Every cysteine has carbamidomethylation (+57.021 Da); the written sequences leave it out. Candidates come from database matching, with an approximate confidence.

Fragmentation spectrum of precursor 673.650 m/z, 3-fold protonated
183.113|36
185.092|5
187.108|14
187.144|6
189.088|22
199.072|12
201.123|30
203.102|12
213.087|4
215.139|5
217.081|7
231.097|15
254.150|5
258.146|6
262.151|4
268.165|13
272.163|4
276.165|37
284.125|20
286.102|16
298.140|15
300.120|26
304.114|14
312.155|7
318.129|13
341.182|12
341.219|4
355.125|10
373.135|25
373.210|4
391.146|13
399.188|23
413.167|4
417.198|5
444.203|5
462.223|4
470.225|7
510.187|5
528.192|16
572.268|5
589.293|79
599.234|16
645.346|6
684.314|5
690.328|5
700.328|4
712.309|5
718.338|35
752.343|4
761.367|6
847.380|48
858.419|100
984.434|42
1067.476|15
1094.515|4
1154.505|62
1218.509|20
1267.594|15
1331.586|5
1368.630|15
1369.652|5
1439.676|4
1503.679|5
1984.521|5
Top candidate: VTESVATISM(+15.99)HEEPSETR 99%
Theoretical neutral mass: 2017.9262 Da
Bond coverage: 10 of 17
Organism: Leishmania mexicana
Measured neutral mass: 2017.928 Da
Residues whose order the peaks leave open: V1-T2, E3-S4, A6-T7, S9-M10, P14-E16, T17-R18
Assignments:
y2	276.17
y5	589.29
y6	718.34
y7	847.38
y8	984.43
y10	1218.51
y11	1331.59
y13	1503.68
y13++	752.34
b2	201.12
b4	417.20
y5-NH3	572.27
y6-H2O	700.33
y9-CH4SO	1067.48
y10-CH4SO	1154.51
y11-CH4SO	1267.59
y12-CH4SO	1368.63
y13-CH4SO	1439.68
b2-H2O	183.11
b3-H2O	312.16
b4-H2O	399.19
internal-VAT-H2O	254.15
internal-SVA	258.15
internal-VAT	272.16
internal-TES-H2O	300.12
internal-TES	318.13
internal-ATIS	373.21

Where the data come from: Sample organism: Leishmania mexicana MHOM/GT/2001/U1103. Protein cleavage by trypsin. MS instrument: Q Exactive | fragmentation: HCD.